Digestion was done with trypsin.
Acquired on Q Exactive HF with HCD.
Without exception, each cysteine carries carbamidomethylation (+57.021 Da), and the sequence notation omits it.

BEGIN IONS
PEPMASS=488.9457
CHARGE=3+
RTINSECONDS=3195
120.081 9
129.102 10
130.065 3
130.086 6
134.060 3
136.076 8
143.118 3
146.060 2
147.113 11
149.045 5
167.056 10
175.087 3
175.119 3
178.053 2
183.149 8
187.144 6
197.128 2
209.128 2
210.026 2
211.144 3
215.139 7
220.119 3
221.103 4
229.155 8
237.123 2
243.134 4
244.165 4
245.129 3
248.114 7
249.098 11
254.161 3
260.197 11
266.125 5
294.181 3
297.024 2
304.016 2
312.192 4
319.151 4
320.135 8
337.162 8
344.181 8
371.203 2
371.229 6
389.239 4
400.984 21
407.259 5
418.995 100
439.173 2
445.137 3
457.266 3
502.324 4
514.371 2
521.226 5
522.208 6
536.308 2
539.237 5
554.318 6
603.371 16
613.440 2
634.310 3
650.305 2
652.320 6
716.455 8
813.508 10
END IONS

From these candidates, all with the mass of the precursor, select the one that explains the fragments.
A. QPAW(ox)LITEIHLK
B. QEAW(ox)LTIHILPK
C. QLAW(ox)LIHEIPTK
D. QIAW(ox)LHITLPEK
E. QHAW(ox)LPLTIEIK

Answer E: QHAW(ox)LPLTIEIK. Count of matched b and y ions: 2 for A, 2 for B, 1 for C, 1 for D and 12 for E.

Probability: 90%
Peaks accounted for:
y1+	147.113
y2+	260.197
y3+	389.239
y4+	502.324
y5+	603.371
y6+	716.455
y7+	813.508
y7++	407.259
b2+	266.125
b3+	337.162
b4+	539.237
b5+	652.320
y1-H2O+	129.102
y1-NH3+	130.086
y3-H2O+	371.229
b2-H2O+	248.114
b2-NH3+	249.098
b3-H2O+	319.151
b3-NH3+	320.135
b4-H2O+	521.226
b4-NH3+	522.208
b5-H2O+	634.310
internal PLT-H2O	294.181
internal PLT	312.192
internal TIE	344.181
internal LTIE	457.266
internal PLTIE	554.318